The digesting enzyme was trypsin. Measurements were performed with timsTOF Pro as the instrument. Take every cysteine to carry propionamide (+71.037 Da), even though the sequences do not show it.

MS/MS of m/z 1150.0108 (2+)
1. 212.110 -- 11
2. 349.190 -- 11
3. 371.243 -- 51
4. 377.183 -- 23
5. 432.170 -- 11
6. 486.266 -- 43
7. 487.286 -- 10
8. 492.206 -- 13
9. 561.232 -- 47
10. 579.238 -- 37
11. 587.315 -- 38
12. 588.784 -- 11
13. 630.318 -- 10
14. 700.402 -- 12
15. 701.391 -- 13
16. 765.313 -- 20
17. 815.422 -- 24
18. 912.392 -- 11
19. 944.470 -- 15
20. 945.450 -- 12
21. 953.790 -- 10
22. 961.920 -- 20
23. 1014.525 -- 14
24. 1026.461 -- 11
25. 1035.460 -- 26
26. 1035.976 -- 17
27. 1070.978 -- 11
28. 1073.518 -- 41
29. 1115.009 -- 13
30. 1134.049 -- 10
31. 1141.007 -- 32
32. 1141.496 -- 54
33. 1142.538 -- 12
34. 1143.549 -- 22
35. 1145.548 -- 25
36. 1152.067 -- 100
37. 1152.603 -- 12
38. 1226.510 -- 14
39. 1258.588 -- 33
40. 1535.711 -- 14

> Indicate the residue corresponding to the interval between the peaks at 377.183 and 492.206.
The interval measures 115.023 and matches asparagine (N) with deamidation, residue mass 115.027.

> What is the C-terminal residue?
R, arginine.

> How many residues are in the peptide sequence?
A total of 20 residues.

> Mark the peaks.
y3 +PVR = 371.243, y4 +D = 486.266, y5 +T = 587.315, y6 +L = 700.402, y7 +D = 815.422, y8 +E = 944.470, y9 +E = 1073.518, y11 +NA = 1258.588, y16^2+ = 961.920, y17^2+ +F = 1035.460, y18^2+ +A = 1070.978, b4 = 377.183, b5 +N[+0.9840] = 492.206, b6 +S = 579.238, b7 +W = 765.313, b8 +F = 912.392, b11 +ENA = 1226.510, y17-H2O^2+ = 1026.461, b6-H2O = 561.232, a4 = 349.190, parent-H2O^2+ = 1141.007, parent-NH3^2+ = 1141.496

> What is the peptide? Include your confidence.
ASAFN[+0.9840]SWFENAEEDLTDPVR
Match probability: 0.98